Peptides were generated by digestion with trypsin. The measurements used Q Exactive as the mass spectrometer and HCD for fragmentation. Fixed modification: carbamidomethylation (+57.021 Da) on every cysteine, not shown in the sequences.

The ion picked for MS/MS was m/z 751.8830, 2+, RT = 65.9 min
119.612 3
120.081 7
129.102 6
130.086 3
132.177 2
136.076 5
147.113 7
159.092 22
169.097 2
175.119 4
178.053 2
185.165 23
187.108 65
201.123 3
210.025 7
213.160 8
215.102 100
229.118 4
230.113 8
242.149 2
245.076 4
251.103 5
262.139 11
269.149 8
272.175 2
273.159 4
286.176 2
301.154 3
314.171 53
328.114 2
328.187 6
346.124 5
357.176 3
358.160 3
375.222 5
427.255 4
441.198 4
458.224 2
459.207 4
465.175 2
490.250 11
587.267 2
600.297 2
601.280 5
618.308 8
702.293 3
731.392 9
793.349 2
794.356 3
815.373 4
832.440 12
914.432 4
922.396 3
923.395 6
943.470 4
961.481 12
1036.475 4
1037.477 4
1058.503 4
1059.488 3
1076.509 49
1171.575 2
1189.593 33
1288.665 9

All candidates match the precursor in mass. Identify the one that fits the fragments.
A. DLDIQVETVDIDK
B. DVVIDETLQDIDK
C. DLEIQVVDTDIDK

DVVIDETLQDIDK, listed as B. Matching b and y ions: 6 for A, 14 for B and 6 for C.

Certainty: 0.99
Labelled peaks: 147.113 y1, 262.139 y2, 375.222 y3, 490.250 y4, 618.308 y5, 731.392 y6, 832.440 y7, 961.481 y8, 1076.509 y9, 1189.593 y10, 1288.665 y11, 215.102 b2, 314.171 b3, 427.255 b4, 129.102 y1-H2O, 130.086 y1-NH3, 600.297 y5-H2O, 601.280 y5-NH3, 943.470 y8-H2O, 1058.503 y9-H2O, 1059.488 y9-NH3, 1171.575 y10-H2O, 187.108 a2, 286.176 a3, 185.165 internal-VI-CO, 201.123 internal-ID-CO, 213.160 internal-VI, 229.118 internal-ID, 242.149 internal-LQ, 245.076 internal-DE, 328.114 internal-DET-H2O, 328.187 internal-VID, 346.124 internal-DET, 357.176 internal-LQD, 358.160 internal-IDE, 458.224 internal-TLQD, 459.207 internal-IDET